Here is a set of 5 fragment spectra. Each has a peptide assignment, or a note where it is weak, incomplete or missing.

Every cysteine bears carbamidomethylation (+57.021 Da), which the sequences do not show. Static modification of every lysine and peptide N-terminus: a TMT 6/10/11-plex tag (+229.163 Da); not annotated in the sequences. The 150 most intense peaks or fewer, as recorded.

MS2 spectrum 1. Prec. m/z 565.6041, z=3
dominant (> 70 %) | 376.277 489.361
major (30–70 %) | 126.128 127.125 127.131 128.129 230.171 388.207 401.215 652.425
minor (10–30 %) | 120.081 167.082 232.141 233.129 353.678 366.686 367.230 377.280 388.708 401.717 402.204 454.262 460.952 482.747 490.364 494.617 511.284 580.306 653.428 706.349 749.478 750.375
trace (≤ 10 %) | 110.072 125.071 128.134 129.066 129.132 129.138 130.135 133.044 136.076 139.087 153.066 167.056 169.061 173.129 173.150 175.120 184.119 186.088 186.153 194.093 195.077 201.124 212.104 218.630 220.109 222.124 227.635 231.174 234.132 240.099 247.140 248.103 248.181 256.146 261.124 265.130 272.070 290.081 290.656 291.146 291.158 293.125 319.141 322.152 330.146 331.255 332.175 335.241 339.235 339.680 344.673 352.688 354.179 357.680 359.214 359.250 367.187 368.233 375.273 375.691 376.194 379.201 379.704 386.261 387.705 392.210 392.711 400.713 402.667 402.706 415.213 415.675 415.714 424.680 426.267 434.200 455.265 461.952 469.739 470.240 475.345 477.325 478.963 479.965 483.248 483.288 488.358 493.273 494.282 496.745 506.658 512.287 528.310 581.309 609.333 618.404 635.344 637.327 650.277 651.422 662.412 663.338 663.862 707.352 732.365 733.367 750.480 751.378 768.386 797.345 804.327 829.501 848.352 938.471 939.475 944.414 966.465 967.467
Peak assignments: imm H (110.072), reporter (126.128), reporter (127.125), reporter (127.131), reporter (128.129), reporter (128.134), reporter (129.132), reporter (129.138), reporter (130.135), imm Y (136.076), b1++ (184.119), b2-H2O++ (218.630), b2++ (227.635), intact tag (230.171), intact tag 13C (231.174), internal PY-CO (233.129), internal PY-CO 13C (234.132), b3-H2O++ (247.140), b3++ (256.146), internal PY (261.124), b4-H3PO4++ (290.656), b4-H3PO4++ 13C (291.158), a1 (339.235), y1-NH3 (359.250), b1 (367.230), b1 13C (368.233), y1 (376.277), y1 13C (377.280), b6-H3PO4++ (424.680), a2 (426.267), b2 (454.262), b2 13C (455.265), a3 (483.288), y2 (489.361), y2 13C (490.364), b3-H2O (493.273), b3 (511.284), b3 13C (512.287), b4-H3PO4 (580.306), b4-H3PO4 13C (581.309), y3 (652.425), y3 13C (653.428), y4 (749.478), y4 13C (750.480), b6-H3PO4 (848.352)
Candidate: HSGS(ph)TS(ph)PYLK
Match confidence: likely
Other candidates: HSGS(ph)T(ph)SPYLK (long shot); HSGST(ph)S(ph)PYLK (long shot)
Localization is not certain.

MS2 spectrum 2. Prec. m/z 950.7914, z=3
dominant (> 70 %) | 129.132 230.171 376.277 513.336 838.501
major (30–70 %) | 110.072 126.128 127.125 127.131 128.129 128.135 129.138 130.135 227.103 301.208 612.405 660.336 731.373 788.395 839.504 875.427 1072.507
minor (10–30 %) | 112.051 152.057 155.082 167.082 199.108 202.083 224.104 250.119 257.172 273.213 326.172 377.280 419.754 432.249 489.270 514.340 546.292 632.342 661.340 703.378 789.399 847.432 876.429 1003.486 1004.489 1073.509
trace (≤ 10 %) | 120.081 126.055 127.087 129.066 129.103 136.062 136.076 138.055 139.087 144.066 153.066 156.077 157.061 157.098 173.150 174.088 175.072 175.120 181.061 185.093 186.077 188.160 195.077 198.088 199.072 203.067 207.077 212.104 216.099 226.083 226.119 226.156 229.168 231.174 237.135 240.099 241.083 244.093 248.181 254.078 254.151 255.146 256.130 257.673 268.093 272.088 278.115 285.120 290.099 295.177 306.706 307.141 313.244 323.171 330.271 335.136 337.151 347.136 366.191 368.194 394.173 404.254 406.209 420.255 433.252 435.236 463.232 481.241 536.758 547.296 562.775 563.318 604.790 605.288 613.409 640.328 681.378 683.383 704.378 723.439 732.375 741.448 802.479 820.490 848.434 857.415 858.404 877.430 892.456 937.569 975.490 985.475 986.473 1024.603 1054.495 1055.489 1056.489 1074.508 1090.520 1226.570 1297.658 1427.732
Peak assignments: imm H (110.072), reporter (126.128), internal PG-CO (127.087), reporter (127.125), reporter (127.131), reporter (128.129), reporter (128.135), internal AG (129.066), internal GV-CO (129.103), reporter (129.132), reporter (129.138), reporter (130.135), internal PG (155.082), internal SS-H2O (157.061), internal GV (157.098), internal NS-CO (174.088), internal SS (175.072), internal SQ-H2O (198.088), internal PE-CO (199.108), internal NS (202.083), internal SD (203.067), internal SQ (216.099), internal PE (227.103), intact tag (230.171), intact tag 13C (231.174), internal VH (237.135), internal PGV (254.151), y2++ (257.172), y2++ 13C (257.673), internal SSD-H2O (272.088), a1 (273.213), internal SSD (290.099), b1 (301.208), y3++ (306.706), internal VPE (326.172), internal PGVN (368.194), y1 (376.277), y1 13C (377.280), a2 (404.254), y5++ (419.754), y5++ 13C (420.255), b2 (432.249), b2 13C (433.252), internal PEVH (463.232), b3 (489.270), y2 (513.336), y2 13C (514.340), b4 (546.292), b4 13C (547.296), y3 (612.405), y3 13C (613.409), a5 (632.342), b5 (660.336), b5 13C (661.340), a6 (703.378), a6 13C (704.378), y4-H2O (723.439), b6 (731.373), b6 13C (732.375), y4 (741.448), b7 (788.395), b7 13C (789.399), y5-H2O (820.490), y5 (838.501), y5 13C (839.504), a8 (847.432), a8 13C (848.434), b8-H2O (857.415), b8-NH3 (858.404), b8 (875.427), b8 13C (876.429), b8 13C2 (877.430), y6 (937.569), a9 (975.490), b9-H2O (985.475), b9-H2O 13C (986.473), b9 (1003.486), b9 13C (1004.489), y7 (1024.603), b10-H3PO4 (1072.507), b10-H3PO4 13C (1073.509), b10-H3PO4 13C2 (1074.508), y11 (1427.732)
Candidate: AMGGNAGSQS(ph)PGVNSSDSVPEVHK
Match confidence: likely
Other candidates: AMGGNAGSQSPGVNSS(ph)DSVPEVHK (long shot); AMGGNAGSQSPGVNS(ph)SDSVPEVHK (long shot)
Localization is not certain.

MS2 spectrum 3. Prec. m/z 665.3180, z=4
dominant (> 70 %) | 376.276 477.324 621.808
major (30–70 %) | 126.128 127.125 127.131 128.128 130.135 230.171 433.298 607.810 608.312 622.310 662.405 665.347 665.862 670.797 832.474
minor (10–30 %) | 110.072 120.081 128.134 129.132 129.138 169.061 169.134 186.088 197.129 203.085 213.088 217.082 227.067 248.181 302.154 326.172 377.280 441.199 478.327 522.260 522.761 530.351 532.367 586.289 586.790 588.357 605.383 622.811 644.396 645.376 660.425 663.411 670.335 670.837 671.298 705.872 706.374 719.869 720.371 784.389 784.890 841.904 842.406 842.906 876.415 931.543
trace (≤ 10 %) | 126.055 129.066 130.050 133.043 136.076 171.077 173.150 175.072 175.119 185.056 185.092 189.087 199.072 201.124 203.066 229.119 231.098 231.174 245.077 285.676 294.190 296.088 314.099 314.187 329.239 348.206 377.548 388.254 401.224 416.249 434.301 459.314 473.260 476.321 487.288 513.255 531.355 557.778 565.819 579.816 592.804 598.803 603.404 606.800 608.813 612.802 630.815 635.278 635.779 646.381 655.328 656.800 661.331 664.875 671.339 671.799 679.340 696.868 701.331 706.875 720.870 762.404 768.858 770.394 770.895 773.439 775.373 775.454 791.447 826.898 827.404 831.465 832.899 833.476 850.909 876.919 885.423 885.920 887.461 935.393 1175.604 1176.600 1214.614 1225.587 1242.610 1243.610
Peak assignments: nothing assigned
Candidate: no reliable match

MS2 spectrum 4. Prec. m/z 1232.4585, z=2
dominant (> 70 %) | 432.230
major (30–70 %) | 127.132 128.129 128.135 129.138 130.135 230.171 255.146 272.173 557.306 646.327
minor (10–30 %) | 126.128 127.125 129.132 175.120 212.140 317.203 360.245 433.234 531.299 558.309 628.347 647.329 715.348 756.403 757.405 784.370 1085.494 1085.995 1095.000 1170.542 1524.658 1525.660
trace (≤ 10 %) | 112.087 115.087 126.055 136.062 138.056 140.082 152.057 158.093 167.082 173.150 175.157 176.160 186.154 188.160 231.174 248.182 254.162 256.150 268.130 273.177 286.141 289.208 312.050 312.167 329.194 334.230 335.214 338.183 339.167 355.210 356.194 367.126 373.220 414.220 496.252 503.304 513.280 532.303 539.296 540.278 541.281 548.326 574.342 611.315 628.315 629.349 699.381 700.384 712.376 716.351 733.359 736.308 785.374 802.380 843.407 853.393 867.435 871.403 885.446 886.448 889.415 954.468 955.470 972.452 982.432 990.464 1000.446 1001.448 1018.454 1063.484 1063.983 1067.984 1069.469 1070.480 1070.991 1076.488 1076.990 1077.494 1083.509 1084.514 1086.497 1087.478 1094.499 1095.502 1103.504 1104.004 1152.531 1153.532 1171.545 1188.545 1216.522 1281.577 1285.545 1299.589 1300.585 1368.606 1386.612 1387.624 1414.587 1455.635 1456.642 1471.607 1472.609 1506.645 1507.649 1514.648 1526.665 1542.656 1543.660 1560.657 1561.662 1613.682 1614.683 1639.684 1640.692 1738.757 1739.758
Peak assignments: imm R-NH3 (112.087), reporter (126.128), reporter (127.125), reporter (127.132), reporter (128.129), reporter (128.135), reporter (129.132), reporter (129.138), reporter (130.135), y1-NH3 (158.093), y1 (175.120), intact tag (230.171), intact tag 13C (231.174), y2-H2O (254.162), y2-NH3 (255.146), y2-NH3 13C (256.150), internal PST-H2O (268.130), y2 (272.173), y2 13C (273.177), internal PST (286.141), a1 (289.208), b1 (317.203), y3-H2O (355.210), y3-NH3 (356.194), y3 (373.220), b2-H2O (414.220), b2 (432.230), b2 13C (433.234), a3 (503.304), b3 (531.299), b3 13C (532.303), y5-H2O (539.296), y5-NH3 (540.278), y5-NH3 13C (541.281), y5 (557.306), y5 13C (558.309), y6-NH3 (611.315), b4-H2O (628.315), y6 (628.347), y6 13C (629.349), b4 (646.327), b4 13C (647.329), y7 (699.381), y7 13C (700.384), b5-H2O (715.348), b5-H2O 13C (716.351), b5 (733.359), y8 (756.403), y8 13C (757.405), b6-H3PO4 (802.380), y9-H2O (867.435), y9 (885.446), y9 13C (886.448), y10-H3PO4 (954.468), y10-H3PO4 13C (955.470), y11-H3PO4 (1083.509), y11-H3PO4 13C (1084.514), y12-H3PO4 (1170.542), y12-H3PO4 13C (1171.545), y13-H3PO4 (1299.589), y13-H3PO4 13C (1300.585)
Candidate: SDVDSS(ph)S(ph)ESES(ph)EGAAPSTPR
Match confidence: long shot
Other candidates: SDVDSS(ph)SES(ph)ES(ph)EGAAPSTPR (long shot); SDVDSSS(ph)ES(ph)ES(ph)EGAAPSTPR (long shot); SDVDSS(ph)S(ph)ES(ph)ESEGAAPSTPR (long shot)
Localization is not certain.

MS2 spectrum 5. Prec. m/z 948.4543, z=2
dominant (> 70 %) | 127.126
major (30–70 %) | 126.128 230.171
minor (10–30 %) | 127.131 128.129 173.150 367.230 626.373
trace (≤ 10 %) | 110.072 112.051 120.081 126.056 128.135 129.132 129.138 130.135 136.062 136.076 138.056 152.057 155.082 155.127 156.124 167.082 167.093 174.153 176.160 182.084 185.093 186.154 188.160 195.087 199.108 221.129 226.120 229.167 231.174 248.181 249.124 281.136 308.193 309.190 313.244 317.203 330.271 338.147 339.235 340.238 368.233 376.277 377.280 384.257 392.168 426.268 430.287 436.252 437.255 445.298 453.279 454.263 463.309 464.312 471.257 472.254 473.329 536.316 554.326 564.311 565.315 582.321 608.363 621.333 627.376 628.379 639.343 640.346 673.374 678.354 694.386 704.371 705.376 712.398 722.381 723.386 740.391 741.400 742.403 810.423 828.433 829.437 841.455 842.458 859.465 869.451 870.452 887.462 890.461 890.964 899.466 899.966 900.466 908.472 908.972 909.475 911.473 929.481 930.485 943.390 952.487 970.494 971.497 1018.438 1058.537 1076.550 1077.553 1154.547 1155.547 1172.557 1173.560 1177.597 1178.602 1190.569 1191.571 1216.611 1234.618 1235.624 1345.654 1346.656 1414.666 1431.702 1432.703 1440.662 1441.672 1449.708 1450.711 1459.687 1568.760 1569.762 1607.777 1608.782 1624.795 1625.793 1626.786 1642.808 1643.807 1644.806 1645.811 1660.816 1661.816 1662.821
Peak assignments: imm H (110.072), imm F (120.081), reporter (126.128), reporter (127.126), reporter (127.131), reporter (128.129), reporter (128.135), reporter (129.132), reporter (129.138), reporter (130.135), imm Y (136.076), internal TF-CO (221.129), intact tag (230.171), intact tag 13C (231.174), internal TF (249.124), a1 (339.235), a1 13C (340.238), b1 (367.230), b1 13C (368.233), y1 (376.277), y1 13C (377.280), b2-H3PO4 (436.252), b2-H3PO4 13C (437.255), y2-H2O (445.298), y2 (463.309), y2 13C (464.312), b3-H3PO4 (564.311), b3-H3PO4 13C (565.315), y3-H2O (608.363), b4-H3PO4 (621.333), y3 (626.373), y3 13C (627.376), y3 13C2 (628.379), b5-H3PO4 (722.381), y4-H2O (723.386), y4 (741.400), y4 13C (742.403), y5-H2O (810.423), y5 (828.433), y5 13C (829.437), b6-H3PO4 (869.451), b6-H3PO4 13C (870.452), parent-H3PO4++ (899.466), parent-H3PO4++ 13C (899.966), parent-H3PO4++ 13C2 (900.466), y6-H2O (911.473), y6 (929.481), y6 13C (930.485), b7-H3PO4 (970.494), b7-H3PO4 13C (971.497), y7-H2O (1058.537), y7 (1076.550), y7 13C (1077.553), b9-H3PO4 (1172.557), b9-H3PO4 13C (1173.560), y8 (1177.597), y8 13C (1178.602), y9-H2O (1216.611), y9 (1234.618), y9 13C (1235.624), y10-NH3 (1345.654), y10-NH3 13C (1346.656), y11-H3PO4 (1431.702), y11-H3PO4 13C (1432.703)
Candidate: HS(ph)QGTFTSDYSK
Match confidence: likely
Other candidates: HSQGT(ph)FTSDYSK (long shot); HSQGTFT(ph)SDYSK (long shot)
Localization is not certain.

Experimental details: The biological source of the sample is Mus musculus.